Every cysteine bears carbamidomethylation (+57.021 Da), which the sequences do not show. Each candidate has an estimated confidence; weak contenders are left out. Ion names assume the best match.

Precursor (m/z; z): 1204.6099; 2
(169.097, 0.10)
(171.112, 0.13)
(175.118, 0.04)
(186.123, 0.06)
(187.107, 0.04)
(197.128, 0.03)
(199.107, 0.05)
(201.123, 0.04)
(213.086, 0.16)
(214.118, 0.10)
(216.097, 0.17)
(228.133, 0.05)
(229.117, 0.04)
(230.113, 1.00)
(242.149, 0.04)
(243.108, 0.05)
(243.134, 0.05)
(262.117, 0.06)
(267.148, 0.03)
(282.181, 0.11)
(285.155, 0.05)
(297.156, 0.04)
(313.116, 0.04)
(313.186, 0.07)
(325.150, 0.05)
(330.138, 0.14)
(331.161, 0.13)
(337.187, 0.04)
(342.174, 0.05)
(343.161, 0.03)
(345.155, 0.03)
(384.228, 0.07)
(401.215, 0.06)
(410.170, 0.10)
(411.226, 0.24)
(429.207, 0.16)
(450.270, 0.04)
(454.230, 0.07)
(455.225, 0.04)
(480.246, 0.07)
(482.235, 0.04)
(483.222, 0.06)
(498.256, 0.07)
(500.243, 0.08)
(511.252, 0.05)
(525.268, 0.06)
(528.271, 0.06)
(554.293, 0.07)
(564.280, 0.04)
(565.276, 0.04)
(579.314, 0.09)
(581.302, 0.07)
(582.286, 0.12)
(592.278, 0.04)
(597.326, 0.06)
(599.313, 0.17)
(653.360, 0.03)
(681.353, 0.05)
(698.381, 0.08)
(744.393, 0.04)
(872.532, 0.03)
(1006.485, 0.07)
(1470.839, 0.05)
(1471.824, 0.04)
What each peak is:
  230.113 y2
  331.161 y3
  171.112 b2
  500.243 b5
  599.313 b6
  698.381 b7
  213.086 y2-NH3
  482.235 b5-H2O
  483.222 b5-NH3
  581.302 b6-H2O
  582.286 b6-NH3
  681.353 b7-NH3
  282.181 int PAL
  313.186 int NVV
  330.138 int SQN
  342.174 int QNV
  343.161 int DLN
  410.170 int FFD
  411.226 int PALE
  429.207 int VSQN
  498.256 int PALES
  597.326 int PALESV
ID: AVSQNVVPALESVFFDLNFTPN (90%)
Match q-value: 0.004
Specificity: one end was not made by the enzyme
Order taken from the database: A1-V2, S3-N5, P8-F19, P21-N22

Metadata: The sample was digested using trypsin. The fragmentation method was HCD.